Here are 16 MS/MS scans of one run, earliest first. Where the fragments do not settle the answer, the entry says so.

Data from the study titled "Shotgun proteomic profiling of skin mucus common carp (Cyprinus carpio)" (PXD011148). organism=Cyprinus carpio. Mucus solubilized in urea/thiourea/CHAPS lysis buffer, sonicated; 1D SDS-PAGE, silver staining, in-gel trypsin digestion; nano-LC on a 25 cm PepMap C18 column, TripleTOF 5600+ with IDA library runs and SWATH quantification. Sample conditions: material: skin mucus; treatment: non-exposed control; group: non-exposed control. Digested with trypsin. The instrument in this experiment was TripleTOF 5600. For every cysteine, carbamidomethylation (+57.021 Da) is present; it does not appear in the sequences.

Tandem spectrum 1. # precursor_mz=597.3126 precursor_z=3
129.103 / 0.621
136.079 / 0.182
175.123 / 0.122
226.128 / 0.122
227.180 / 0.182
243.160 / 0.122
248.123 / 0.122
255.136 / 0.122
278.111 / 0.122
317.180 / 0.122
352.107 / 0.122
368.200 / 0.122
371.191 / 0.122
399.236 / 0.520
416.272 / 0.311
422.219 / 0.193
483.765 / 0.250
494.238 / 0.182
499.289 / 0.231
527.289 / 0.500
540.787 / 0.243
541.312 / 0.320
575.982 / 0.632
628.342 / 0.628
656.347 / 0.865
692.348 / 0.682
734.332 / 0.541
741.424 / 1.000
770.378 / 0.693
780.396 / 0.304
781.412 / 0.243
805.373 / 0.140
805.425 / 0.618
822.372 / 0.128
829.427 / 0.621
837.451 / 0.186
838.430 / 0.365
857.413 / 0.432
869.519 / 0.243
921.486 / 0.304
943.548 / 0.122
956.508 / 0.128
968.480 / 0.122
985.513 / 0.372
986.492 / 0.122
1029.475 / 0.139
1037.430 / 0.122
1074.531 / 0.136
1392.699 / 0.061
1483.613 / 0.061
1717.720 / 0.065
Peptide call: RLEQENSKLEM(+15.99)QIR (99%)
Molecular formula: C73H128N24O26S
Calculated monoisotopic mass: 1788.9152 Da
Fragment annotation: int. LEQ 371.191, b3 399.236, b4 527.289, b9-H2O^2 540.787, p-CH4SO^3 575.982, a5 628.342, b5 656.347, y5 692.348, y6-CH4SO 741.424, b6 770.378, y6 805.425, b7 857.413, y7-CH4SO 869.519, b8-NH3 968.480, b8 985.513

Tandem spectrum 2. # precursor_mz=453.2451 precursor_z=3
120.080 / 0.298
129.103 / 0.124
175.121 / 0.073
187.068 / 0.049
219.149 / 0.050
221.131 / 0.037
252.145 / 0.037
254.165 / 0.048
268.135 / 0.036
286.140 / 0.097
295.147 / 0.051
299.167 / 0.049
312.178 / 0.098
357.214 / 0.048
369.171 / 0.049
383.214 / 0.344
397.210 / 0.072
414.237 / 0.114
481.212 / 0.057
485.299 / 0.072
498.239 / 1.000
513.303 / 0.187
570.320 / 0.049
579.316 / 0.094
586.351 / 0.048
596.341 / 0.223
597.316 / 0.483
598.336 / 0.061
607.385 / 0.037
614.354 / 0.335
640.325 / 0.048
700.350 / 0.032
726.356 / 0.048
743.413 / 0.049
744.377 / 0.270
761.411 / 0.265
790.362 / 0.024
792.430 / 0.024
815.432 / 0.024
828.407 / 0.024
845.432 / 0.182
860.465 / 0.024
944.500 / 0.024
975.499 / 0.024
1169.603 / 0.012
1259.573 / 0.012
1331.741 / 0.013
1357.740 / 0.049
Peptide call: KVGEVTFVDAHR (99%)
Molecular formula: C60H96N18O18
Calculated monoisotopic mass: 1356.7150 Da
Fragment annotation: imm. F 120.080, y1 175.121, int. VGE 286.140, y2-NH3 295.147, b6-NH3^2 299.167, y2 312.178, y3 383.214, b4-NH3 397.210, b4 414.237, y4-NH3 481.212, y4 498.239, b5 513.303, b6-H2O 596.341, y5 597.316, b6 614.354, y6-H2O 726.356, b7-H2O 743.413, y6 744.377, b7 761.411, y7-NH3 828.407, y7 845.432, y8 944.500, b9 975.499

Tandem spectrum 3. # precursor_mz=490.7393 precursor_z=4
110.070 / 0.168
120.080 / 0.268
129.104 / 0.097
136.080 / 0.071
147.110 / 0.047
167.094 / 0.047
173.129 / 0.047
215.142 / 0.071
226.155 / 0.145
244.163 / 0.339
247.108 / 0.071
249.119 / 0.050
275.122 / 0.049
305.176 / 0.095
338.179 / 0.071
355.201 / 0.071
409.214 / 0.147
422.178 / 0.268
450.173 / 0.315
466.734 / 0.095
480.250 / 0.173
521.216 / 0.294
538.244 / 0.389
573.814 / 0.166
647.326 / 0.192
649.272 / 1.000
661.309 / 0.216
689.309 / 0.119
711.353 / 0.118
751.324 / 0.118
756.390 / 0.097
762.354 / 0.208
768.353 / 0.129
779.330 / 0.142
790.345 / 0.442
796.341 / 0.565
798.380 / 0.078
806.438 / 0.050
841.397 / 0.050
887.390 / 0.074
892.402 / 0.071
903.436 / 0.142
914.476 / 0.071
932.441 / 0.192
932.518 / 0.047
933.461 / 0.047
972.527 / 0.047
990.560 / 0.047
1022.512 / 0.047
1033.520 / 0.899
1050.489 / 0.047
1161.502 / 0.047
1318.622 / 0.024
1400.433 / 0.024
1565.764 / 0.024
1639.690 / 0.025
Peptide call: EGSGHAQFITGTDRMQPK (90%)
Molecular formula: C82H130N26O28S
Calculated monoisotopic mass: 1958.9269 Da
Fragment annotation: imm. H 110.070, imm. F 120.080, y1 147.110, y2 244.163, y3-NH3 355.201, b5-H2O 450.173, y8^2 466.734, b6-H2O 521.216, y11^2 647.326, b7-H2O 649.272, y12^2 711.353, y6-H2O 756.390, b8-H2O 796.341, y8 932.441, y9 1033.520

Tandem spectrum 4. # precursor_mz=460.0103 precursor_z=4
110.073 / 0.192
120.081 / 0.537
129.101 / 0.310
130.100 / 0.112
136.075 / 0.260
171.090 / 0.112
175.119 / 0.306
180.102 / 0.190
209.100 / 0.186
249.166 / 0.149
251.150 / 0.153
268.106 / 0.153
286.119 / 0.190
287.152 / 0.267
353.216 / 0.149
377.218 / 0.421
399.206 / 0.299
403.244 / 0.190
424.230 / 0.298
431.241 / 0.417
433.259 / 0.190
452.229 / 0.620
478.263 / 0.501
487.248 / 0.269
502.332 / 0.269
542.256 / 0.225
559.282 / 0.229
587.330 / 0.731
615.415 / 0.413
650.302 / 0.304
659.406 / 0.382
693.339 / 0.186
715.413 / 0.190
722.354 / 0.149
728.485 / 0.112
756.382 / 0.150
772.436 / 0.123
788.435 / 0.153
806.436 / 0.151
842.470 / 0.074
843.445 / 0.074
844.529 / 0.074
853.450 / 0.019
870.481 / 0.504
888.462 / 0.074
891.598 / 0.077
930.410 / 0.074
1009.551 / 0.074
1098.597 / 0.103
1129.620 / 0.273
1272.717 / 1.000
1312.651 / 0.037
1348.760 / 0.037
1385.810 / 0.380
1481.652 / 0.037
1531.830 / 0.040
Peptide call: DKAHIVFRPTLQQQR (90%)
Molecular formula: C81H133N27O22
Calculated monoisotopic mass: 1836.0118 Da
Fragment annotation: imm. H 110.073, imm. F 120.081, y1 175.119, int. VFR 403.244, a4 424.230, y3 431.241, b4 452.229, y9^2 587.330, y13-H2O^2 788.435, y7-NH3 853.450, y7 870.481, y8-NH3 1009.551, y10 1272.717, y11 1385.810

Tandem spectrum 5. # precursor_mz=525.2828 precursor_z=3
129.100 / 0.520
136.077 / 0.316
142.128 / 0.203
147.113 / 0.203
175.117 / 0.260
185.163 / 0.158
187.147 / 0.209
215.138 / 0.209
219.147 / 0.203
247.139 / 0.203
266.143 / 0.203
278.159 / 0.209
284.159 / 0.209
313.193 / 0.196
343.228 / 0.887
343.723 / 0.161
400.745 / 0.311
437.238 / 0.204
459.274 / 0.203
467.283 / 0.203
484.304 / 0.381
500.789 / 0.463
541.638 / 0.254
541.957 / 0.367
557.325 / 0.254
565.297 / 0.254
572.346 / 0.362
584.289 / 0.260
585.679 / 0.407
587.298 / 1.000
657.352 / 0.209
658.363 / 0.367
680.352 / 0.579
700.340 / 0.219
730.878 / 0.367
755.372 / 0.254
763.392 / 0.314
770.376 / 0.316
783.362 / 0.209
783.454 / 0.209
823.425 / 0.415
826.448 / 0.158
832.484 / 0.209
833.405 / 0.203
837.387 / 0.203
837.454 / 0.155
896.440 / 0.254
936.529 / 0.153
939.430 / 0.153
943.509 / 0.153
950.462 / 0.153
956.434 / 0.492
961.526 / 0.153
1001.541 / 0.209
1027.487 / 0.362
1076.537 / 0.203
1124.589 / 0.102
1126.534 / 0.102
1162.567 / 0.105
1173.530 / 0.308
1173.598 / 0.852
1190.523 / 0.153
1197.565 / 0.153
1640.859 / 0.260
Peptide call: LTSVPDEGREVLMK (99%)
Molecular formula: C67H116N18O23S
Calculated monoisotopic mass: 1572.8181 Da
Fragment annotation: y1 147.113, a2 187.147, b2 215.138, b3-H2O 284.159, y10^2 587.298, y12^2 680.352, y13^2 730.878, y7 832.484, y8-H2O 943.509, y8 961.526, y9 1076.537, y10 1173.598

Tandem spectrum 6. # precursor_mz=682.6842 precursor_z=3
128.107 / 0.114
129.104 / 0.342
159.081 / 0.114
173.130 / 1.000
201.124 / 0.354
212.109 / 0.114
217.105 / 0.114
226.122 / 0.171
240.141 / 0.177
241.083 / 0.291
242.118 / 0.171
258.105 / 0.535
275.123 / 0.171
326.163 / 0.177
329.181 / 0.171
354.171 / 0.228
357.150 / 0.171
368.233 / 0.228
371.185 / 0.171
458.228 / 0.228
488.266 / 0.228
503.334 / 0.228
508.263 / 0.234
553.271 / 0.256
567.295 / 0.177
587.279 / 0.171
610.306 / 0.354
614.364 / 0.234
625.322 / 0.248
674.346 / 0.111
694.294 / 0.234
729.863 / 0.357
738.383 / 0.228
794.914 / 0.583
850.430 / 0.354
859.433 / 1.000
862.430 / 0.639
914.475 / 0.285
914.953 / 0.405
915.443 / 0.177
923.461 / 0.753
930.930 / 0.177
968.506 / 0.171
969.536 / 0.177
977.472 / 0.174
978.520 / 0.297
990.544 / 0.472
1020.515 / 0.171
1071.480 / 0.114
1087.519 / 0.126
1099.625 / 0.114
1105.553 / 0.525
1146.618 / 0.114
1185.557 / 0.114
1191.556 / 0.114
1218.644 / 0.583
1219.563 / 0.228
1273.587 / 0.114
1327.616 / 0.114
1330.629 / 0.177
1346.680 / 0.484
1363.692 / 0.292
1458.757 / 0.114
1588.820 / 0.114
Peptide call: SLQEIQELDKDDESLRK (99%)
Molecular formula: C85H144N24O34
Calculated monoisotopic mass: 2045.0277 Da
Fragment annotation: y1-H2O 129.104, a2 173.130, b2 201.124, b3 329.181, b4 458.228, y4 503.334, y9^2 553.271, y5-H2O 614.364, y11^2 674.346, y12-NH3^2 729.863, y12^2 738.383, y13^2 794.914, y14-H2O^2 850.430, y14^2 859.433, y7 862.430, y15-H2O^2 914.475, y15-NH3^2 914.953, y15^2 923.461, y9-H2O 1087.519, y9 1105.553, y10 1218.644, y11-NH3 1330.629, y13 1588.820

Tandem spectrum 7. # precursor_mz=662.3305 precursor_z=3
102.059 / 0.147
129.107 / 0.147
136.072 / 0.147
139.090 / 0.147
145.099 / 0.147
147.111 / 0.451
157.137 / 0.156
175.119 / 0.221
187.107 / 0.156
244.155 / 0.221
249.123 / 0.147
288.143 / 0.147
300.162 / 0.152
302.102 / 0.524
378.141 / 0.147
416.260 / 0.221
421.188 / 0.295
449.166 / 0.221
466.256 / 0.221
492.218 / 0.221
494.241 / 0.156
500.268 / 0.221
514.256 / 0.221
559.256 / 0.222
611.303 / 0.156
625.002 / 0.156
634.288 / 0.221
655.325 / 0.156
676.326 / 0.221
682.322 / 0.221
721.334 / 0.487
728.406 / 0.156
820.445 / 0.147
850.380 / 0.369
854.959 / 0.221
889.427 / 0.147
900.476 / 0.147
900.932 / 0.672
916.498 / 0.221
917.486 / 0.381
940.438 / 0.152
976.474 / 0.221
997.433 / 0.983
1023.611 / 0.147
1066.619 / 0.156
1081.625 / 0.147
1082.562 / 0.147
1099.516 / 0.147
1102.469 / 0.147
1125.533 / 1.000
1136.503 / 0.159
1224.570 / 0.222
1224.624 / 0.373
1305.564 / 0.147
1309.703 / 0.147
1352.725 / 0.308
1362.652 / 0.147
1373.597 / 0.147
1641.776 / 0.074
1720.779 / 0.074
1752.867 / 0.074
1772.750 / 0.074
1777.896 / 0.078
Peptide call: LAADDFKVKFESEQAMR (99%)
Molecular formula: C87H137N23O28S
Calculated monoisotopic mass: 1983.9724 Da
Fragment annotation: y1 175.119, int. ADDF 449.166, y5 634.288, y6 721.334, y7 850.380, y15^2 900.932, y8 997.433, y9 1125.533, y10 1224.624, y11 1352.725

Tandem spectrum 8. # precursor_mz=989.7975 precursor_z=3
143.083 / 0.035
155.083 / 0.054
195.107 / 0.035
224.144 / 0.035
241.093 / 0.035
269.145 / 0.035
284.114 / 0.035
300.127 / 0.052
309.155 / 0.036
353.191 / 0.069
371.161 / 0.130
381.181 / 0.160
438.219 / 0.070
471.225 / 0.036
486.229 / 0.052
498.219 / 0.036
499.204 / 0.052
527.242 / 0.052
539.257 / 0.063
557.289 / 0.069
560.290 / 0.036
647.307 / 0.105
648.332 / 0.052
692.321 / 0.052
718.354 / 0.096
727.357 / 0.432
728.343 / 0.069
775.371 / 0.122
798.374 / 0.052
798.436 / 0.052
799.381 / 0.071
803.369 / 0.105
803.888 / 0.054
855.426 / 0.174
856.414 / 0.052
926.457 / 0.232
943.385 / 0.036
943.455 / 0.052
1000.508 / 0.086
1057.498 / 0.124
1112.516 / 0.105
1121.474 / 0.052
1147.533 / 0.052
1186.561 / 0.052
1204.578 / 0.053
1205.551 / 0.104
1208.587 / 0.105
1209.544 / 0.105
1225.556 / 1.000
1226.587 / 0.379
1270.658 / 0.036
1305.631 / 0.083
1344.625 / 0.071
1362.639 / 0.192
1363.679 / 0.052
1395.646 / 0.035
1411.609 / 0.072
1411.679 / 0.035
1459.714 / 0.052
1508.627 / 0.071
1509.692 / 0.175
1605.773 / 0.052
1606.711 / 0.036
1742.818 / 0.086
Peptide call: GPPGPPGSSGPQGFTGPPGEPGEAGAPGPM(+15.99)GPR (85%) or GPPGPPGSSGPQGFTGPPGEPGEAGAP(+15.99)GPMGPR (5%)
Molecular formula: C128H191N37O43S
Calculated monoisotopic mass: 2966.3617 Da
Fragment annotation (top candidate): b2 155.083, a3 224.144, b4 309.155, int. PPGE 381.181, b7 560.290, b8 647.307, y7 727.357, y9 855.426, y10 926.457, y12 1112.516, y13 1209.544, y15 1395.646

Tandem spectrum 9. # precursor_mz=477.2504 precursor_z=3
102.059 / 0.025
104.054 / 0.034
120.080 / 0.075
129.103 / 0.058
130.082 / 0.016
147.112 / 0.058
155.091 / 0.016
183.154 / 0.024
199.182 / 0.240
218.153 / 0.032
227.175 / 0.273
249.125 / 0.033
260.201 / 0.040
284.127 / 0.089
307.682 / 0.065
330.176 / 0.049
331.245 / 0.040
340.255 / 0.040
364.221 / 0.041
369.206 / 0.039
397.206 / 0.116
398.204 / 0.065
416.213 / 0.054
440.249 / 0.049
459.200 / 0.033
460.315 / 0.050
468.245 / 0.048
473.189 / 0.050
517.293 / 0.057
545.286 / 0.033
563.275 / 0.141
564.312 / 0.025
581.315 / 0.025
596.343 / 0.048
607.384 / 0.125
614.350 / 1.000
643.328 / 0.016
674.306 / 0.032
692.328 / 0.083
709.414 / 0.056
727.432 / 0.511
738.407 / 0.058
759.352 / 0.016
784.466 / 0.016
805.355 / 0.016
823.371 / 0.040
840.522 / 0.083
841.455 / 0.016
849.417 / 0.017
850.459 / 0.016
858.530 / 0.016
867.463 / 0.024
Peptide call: KGETFEMFTVIK (99%)
Molecular formula: C66H104N14O19S
Calculated monoisotopic mass: 1428.7323 Da
Fragment annotation: imm. M 104.054, imm. F 120.080, y1-H2O 129.103, y1 147.112, y2 260.201, b4-H2O 398.204, b4 416.213, y4 460.315, b5 563.275, y5 607.384, b6-H2O 674.306, b6 692.328, b7-H2O 805.355, b7 823.371, y7 867.463

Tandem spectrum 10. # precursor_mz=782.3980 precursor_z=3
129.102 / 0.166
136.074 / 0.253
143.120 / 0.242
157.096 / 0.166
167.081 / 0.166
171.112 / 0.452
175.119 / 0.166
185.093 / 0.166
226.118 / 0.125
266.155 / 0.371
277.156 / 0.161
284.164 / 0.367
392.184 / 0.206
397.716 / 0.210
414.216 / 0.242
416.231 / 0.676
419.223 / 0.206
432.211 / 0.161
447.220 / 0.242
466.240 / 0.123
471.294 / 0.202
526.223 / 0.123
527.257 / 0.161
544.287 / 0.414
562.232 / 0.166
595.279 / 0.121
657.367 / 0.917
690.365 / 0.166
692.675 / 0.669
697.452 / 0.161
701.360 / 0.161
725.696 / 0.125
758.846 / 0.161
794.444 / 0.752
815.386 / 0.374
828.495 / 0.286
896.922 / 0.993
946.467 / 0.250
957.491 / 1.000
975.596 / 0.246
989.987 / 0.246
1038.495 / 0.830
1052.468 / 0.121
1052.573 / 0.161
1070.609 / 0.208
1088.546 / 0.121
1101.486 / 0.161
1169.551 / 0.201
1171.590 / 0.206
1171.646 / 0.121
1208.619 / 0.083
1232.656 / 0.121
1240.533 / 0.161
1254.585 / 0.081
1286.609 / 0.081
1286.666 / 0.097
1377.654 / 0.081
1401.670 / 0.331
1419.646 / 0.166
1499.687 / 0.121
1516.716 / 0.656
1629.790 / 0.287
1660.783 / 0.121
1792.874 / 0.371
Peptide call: AVVPSVYLDDDTIYHLQPSGR (99%)
Molecular formula: C105H161N27O34
Calculated monoisotopic mass: 2344.1699 Da
Fragment annotation: imm. Y 136.074, a2 143.120, int. PS-CO 157.096, int. PS-H2O 167.081, b2 171.112, y1 175.119, int. PS 185.093, int. QP 226.118, int. YL 277.156, int. YLD 392.184, y7^2 397.716, int. IYH 414.216, y4 416.231, y5-NH3 527.257, y5 544.287, y6 657.367, y18^3 692.675, y19^3 725.696, y13^2 758.846, y14^2 815.386, y15^2 896.922, y16^2 946.467, y8 957.491, y17^2 989.987, y18^2 1038.495, y9-H2O 1052.573, y11 1286.666, y12 1401.670, y13-NH3 1499.687, y13 1516.716, y14 1629.790, y15 1792.874

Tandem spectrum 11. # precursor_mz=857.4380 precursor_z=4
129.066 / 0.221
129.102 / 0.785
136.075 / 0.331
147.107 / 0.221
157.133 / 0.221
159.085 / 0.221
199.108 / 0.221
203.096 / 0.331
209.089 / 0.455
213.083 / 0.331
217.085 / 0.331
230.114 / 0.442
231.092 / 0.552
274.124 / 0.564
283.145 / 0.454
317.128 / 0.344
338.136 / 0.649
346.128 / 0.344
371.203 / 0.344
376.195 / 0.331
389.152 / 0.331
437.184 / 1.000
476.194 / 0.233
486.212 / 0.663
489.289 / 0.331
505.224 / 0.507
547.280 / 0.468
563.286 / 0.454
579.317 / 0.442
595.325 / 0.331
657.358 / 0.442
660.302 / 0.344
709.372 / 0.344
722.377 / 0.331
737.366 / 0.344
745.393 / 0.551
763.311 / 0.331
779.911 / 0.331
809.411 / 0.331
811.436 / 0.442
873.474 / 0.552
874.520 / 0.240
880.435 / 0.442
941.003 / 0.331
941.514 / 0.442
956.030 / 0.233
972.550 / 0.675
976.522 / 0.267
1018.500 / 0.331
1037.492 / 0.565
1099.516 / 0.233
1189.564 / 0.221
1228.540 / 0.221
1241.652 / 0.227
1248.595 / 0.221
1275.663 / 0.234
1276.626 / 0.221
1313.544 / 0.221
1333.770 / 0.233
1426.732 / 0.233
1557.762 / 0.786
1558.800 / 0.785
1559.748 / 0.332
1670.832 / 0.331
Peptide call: (+42.01)-TTEMQEIAITEEKPLLPGQSDTVKDAEIAAR (60%) or none of these (40%)
Fragment annotation: y17^3 595.325, y7 745.393, y8 873.474, y18^2 941.003, y9 972.550, y12 1275.663, y15 1557.762

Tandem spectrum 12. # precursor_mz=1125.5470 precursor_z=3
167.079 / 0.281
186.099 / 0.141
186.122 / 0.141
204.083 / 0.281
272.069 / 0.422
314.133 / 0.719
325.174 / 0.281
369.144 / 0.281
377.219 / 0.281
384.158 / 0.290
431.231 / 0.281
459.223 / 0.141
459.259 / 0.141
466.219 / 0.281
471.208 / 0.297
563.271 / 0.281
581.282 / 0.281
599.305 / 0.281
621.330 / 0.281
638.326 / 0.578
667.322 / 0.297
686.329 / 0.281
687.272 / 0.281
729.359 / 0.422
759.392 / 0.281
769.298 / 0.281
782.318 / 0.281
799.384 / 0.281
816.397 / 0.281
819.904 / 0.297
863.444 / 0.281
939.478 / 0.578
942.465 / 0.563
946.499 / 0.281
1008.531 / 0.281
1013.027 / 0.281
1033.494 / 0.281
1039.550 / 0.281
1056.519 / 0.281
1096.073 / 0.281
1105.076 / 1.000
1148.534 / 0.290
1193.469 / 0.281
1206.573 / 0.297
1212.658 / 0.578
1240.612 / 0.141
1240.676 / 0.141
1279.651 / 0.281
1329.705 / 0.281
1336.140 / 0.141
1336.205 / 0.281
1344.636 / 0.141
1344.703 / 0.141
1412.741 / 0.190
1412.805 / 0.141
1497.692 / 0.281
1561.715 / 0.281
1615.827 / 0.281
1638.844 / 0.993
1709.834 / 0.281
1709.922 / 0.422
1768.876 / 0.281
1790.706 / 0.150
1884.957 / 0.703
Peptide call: QCLSGGTLFSDPSFPAAPESLGFKELGPSSYK (90%)
Molecular formula: C152H228N36O49S
Calculated monoisotopic mass: 3373.6177 Da
Fragment annotation: b2-NH3 272.069, int. PES 314.133, b4-H2O 471.208, y5-H2O 563.271, y5 581.282, y6 638.326, b7-NH3 687.272, b8-H2O 799.384, y18^2 939.478, y9 1008.531, y19^2 1013.027, b10-H2O 1033.494, y20^2 1056.519, y21-H2O^2 1096.073, y21^2 1105.076, y24^2 1279.651, y13 1412.741, b14 1497.692, y15 1638.844

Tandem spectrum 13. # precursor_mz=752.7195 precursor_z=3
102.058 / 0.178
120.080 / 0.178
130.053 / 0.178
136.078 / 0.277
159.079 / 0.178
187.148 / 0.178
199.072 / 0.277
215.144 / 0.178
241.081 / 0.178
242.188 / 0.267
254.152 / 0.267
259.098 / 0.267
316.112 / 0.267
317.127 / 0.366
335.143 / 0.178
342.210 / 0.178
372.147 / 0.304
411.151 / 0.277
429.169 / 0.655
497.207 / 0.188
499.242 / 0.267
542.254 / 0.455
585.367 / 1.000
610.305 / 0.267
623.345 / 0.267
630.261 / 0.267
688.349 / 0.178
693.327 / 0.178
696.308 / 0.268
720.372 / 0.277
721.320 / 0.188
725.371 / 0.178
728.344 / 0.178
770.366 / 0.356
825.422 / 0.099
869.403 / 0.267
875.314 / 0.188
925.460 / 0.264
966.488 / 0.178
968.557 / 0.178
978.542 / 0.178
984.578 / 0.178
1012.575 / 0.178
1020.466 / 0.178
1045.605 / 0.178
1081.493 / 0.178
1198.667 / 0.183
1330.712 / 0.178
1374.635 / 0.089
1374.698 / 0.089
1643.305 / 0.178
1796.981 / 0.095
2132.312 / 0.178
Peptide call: (+42.01)-AEEGITAGGVMDVNTALPEVLK (90%)
Molecular formula: C97H162N24O35S
Calculated monoisotopic mass: 2255.1355 Da
Fragment annotation: y2-H2O 242.188, b3 372.147, b4-H2O 411.151, b4 429.169, b5 542.254, y5 585.367, b7-H2O 696.308, y9 984.578, y11 1198.667

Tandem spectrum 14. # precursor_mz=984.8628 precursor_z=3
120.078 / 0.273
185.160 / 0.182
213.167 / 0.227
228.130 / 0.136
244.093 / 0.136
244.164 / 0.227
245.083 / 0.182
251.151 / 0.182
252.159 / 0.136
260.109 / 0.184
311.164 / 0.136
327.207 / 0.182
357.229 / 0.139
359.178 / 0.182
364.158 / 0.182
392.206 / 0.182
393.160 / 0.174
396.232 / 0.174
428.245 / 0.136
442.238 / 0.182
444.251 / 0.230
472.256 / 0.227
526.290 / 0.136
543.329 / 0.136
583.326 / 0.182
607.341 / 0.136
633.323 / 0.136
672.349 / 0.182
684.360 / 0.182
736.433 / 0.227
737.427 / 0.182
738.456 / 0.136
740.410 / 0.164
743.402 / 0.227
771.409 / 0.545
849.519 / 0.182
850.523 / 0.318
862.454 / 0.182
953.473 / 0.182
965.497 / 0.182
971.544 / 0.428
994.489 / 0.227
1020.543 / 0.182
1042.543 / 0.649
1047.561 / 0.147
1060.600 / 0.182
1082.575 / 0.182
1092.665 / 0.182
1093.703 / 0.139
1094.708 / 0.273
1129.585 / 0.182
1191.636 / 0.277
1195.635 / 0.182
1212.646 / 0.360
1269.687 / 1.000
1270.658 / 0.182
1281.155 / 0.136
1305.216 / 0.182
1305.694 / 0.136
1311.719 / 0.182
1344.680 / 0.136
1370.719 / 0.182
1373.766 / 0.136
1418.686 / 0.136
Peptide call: VIMGAVGDAVSKIDDLVGGLASLSELHASK (90%)
Molecular formula: C128H218N34O43S
Calculated monoisotopic mass: 2951.5638 Da
Fragment annotation: int. GDA 244.093, y4 442.238, b5 472.256, y6 684.360, y7 771.409, b18-NH3^2 862.454, y20^2 1020.543, y10 1042.543, b23-H2O^2 1082.575, y24^2 1191.636, y12-NH3 1195.635, y12 1212.646, y13 1269.687, y27^2 1305.216, y28^2 1370.719

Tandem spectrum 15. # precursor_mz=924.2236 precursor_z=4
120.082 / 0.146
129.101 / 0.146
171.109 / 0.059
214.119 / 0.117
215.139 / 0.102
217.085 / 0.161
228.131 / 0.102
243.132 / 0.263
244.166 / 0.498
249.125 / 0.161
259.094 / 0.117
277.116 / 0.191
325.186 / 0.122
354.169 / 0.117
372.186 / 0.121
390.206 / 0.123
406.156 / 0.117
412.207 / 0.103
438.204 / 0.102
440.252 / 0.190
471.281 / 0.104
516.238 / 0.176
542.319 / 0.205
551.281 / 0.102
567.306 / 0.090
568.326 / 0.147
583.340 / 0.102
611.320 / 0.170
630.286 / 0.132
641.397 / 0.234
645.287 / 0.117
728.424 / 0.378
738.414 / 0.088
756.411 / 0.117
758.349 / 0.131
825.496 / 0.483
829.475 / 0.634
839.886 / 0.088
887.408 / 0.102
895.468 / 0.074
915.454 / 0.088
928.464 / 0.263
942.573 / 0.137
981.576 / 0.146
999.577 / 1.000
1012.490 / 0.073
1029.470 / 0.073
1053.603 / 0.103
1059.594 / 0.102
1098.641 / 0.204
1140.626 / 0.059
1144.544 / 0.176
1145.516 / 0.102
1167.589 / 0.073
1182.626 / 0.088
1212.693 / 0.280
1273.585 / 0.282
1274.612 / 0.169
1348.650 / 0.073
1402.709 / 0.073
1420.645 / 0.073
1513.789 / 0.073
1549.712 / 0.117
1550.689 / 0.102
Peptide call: SNEGKIEGLTDEFEELEFLSTINVGLTSVANLPK (90%)
Molecular formula: C163H261N39O58
Calculated monoisotopic mass: 3692.8673 Da
Fragment annotation: imm. F 120.082, y1-H2O 129.101, int. NV 214.119, int. LT 215.139, int. IE 243.132, y2 244.166, int. EF-CO 249.125, int. EE 259.094, int. EF 277.116, int. NLP 325.186, int. SVAN 372.186, int. EFE 406.156, b5 516.238, b6-H2O 611.320, y6 641.397, y7 728.424, y8 829.475, b15^2 839.886, b16-H2O^2 887.408, b9 928.464, y9 942.573, y10-H2O 981.576, y10 999.577, b10-NH3 1012.490, y11 1098.641, b11 1144.544, y12 1212.693, b12 1273.585, b13 1420.645, b14 1549.712

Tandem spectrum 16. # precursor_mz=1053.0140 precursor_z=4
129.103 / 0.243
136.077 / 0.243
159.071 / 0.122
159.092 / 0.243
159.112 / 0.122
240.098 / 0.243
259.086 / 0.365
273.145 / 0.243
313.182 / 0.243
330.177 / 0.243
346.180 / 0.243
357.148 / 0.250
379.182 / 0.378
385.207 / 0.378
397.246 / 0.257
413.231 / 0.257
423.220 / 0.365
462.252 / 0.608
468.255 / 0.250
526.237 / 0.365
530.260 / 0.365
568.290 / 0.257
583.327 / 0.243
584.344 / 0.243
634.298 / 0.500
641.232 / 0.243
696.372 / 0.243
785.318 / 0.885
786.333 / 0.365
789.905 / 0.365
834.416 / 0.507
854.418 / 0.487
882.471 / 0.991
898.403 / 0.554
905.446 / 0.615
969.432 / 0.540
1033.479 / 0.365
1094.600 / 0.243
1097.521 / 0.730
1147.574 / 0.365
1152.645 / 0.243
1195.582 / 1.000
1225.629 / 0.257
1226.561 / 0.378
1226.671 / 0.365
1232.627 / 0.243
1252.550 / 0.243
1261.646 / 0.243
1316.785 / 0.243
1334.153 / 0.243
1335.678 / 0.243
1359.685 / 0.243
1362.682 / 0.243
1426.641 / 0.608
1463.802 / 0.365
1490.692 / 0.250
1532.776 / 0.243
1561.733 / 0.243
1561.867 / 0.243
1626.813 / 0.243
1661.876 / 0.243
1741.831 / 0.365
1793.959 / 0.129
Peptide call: SDIPVDRVPDTPANTYISITGEEIAQTVEQAISGDFM(+15.99)GR (90%)
Molecular formula: C180H286N48O66S
Calculated monoisotopic mass: 4208.0219 Da
Fragment annotation: imm. Y 136.077, int. IAQ 313.182, y3 379.182, int. PVDR 468.255, y4 526.237, y7 785.318, b15^2 789.905, b8 882.471, y8 898.403, y9-CH4SO 905.446, y9 969.432, y10 1097.521, b11 1195.582, y11 1226.561, y13 1426.641, b15-NH3 1561.733, b16 1741.831